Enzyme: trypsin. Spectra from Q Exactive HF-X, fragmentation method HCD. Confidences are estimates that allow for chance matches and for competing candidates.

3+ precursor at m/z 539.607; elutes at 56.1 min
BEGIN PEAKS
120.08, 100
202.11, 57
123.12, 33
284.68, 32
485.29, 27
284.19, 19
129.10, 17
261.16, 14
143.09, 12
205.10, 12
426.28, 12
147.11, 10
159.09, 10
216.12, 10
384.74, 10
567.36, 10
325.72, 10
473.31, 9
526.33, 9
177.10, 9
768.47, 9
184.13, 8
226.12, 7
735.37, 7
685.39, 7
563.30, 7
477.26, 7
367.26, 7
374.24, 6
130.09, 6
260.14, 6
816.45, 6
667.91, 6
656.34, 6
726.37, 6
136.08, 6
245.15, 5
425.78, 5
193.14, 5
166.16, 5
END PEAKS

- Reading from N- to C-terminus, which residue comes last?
  The residue is lysine (K).

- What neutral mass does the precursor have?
  Neutral mass: 1615.799 Da; formula: (m/z − 1.00728) × 3.

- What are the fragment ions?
  y1 147.11
y2 261.16
y3 374.24
y4 473.31
y7 816.45
y8(2+) 477.26
y10(2+) 563.30
y11(2+) 656.34
y13(2+) 735.37
b2 205.10
y1-H2O 129.10
y1-NH3 130.09
y13-H2O(2+) 726.37
a2 177.10
Imm-F 120.08
Imm-W 159.09

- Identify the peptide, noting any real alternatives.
  FGTWTAHDVEVLNK (confidence 0.99)

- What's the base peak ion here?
  For m/z 120.08, the assignment is Imm-F: the immonium ion of phenylalanine.

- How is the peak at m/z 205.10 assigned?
  The signal at m/z 205.10 corresponds to b2, namely the first 2 residues (FG), charge 1+.